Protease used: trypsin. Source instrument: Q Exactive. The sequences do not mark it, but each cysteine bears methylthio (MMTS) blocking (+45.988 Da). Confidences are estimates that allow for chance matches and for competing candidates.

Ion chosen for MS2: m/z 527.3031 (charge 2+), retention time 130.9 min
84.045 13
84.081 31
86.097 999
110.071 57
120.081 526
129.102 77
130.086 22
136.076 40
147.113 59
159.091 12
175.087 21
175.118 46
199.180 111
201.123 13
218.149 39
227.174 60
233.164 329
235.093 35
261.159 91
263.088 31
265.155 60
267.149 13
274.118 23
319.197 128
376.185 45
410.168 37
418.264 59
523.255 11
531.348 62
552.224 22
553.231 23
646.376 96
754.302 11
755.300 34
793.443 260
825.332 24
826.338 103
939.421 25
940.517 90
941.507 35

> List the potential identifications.
IFFDIVTAK - 99%

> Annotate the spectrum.
84.081: imm(K-NH3); 86.097: imm(L/I); 120.081: imm(F); 129.102: y1-H2O; 130.086: y1-NH3; 147.113: y1; 201.123: y2-NH3; 218.149: y2; 233.164: a2; 261.159: b2; 319.197: y3; 376.185: int. FDI; 410.168: int. FFD; 418.264: y4; 523.255: b4; 531.348: y5; 646.376: y6; 793.443: y7; 940.517: y8

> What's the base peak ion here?
You are looking at imm(L/I) at m/z 86.097, which corresponds to the immonium ion of leucine or isoleucine.

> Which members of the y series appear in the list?
y1, y2, y3, y4, y5, y6, y7 and y8.